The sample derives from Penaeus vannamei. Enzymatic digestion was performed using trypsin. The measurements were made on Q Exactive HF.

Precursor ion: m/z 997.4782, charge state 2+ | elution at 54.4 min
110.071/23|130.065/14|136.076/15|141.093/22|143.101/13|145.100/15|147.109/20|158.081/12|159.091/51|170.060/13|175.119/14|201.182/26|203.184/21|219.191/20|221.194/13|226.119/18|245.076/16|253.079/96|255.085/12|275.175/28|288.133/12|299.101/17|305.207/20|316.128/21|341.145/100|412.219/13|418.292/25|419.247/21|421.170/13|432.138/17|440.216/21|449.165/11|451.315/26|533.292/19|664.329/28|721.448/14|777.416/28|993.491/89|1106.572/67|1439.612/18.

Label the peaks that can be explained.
{"y3 +WED": 449.165, "b1 +(itraq8)-N": 419.247, "b2 +N": 533.292, "b3 +M": 664.329, "b4 +L": 777.416, "b6 +TD": 993.491, "b7 +L": 1106.572, "y2-H2O": 245.076, "PQD internal": 341.145, "immonium W": 159.091, "whole tag": 305.207}

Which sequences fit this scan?
#1 (itraq8)-NNMLTDLPQDVWED (confident)

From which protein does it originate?
Oplophorus-luciferin 2-monooxygenase non-catalytic subunit (C7M84_006062, A0A423TG08), residues 286 to 299.

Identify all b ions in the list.
b1, b2, b3, b4, b6 and b7.